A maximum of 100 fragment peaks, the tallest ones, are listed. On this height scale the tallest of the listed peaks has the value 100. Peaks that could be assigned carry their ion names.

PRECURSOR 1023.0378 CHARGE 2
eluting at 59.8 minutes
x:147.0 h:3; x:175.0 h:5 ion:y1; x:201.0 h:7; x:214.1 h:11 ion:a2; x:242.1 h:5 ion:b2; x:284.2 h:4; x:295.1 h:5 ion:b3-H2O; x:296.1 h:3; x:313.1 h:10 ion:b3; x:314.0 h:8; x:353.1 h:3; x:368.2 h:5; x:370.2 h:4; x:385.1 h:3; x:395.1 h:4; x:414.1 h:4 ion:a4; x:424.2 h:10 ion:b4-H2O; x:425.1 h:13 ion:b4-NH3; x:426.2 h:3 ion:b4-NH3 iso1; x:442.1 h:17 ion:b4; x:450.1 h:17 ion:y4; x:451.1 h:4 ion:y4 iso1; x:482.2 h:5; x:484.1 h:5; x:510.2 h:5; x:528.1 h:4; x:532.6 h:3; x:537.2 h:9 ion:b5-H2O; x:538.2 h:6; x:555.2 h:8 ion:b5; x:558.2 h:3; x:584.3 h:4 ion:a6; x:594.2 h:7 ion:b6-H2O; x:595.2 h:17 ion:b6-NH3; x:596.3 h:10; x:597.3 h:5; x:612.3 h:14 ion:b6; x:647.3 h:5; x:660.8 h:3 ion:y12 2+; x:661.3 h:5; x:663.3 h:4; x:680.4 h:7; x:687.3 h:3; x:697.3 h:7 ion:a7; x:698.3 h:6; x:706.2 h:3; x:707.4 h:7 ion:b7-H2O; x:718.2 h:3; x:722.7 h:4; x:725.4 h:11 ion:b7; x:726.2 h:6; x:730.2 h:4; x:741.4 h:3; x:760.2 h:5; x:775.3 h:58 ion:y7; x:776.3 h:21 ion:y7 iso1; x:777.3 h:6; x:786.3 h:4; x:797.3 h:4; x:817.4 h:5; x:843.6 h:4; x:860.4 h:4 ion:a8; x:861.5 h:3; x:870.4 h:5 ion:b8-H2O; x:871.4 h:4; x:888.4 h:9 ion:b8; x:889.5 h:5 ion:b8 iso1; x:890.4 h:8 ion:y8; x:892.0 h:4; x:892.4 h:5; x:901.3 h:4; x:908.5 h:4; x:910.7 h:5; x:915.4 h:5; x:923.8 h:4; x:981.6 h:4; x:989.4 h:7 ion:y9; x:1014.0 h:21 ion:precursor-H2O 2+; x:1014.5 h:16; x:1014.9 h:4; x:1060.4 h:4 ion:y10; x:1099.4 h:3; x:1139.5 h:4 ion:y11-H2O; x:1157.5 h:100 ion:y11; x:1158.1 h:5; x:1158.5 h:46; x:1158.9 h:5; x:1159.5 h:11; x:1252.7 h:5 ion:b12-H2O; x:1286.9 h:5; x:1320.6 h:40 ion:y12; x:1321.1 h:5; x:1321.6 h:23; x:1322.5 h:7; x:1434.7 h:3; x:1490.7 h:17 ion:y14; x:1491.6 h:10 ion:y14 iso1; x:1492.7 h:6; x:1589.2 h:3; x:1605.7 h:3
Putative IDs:
1) QIAELGIYPAVDPLDSTSR (likely, 65%)
2) QIAEIGIYPAVDPLDSTSR (long shot, 35%)
The I/L forms fit the peaks equally well.
Precursor neutral mass: 2044.061 Da

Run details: Sample details: organism: marine plankton community; material: filtered near-surface seawater particles. Proteolysis was carried out with trypsin. The instrument in this experiment was Orbitrap Fusion. MS2 resolution: low (0.5 m/z tolerance).